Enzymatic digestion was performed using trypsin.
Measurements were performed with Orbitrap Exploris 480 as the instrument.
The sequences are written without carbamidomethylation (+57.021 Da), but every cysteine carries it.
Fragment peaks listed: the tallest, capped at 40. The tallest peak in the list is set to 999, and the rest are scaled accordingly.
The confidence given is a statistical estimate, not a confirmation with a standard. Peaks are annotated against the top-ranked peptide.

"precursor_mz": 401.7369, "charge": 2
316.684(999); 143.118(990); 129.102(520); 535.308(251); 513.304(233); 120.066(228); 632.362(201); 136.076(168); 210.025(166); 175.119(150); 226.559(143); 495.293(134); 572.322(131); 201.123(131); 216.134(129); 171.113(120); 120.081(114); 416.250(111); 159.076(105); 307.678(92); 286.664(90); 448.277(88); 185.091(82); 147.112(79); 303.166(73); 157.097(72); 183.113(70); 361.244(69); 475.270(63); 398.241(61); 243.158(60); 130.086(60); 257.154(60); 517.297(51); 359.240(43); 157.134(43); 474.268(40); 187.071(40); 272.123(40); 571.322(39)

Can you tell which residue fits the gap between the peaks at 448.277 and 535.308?
The residue matching the gap of 87.031 is serine (S), residue mass 87.032.

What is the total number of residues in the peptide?
8 amino acid residues.

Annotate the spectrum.
y1 (120.066), y3 (361.244), y4 (448.277), y5 (535.308), y6 (632.362), y6²⁺ (316.684), b2 (171.113), y5-H2O (517.297), y6-H2O²⁺ (307.678), a2 (143.118), internal PS-CO (157.097), internal PS (185.091), internal SK (216.134), internal PSS (272.123), internal SSK (303.166), internal SSKL (416.250), internal PSSKL (513.304)

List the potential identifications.
GIPSSKLT
Match probability: 99%

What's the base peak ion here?
For m/z 316.684, the assignment is y6²⁺: the last 6 residues (PSSKLT), charge 2+.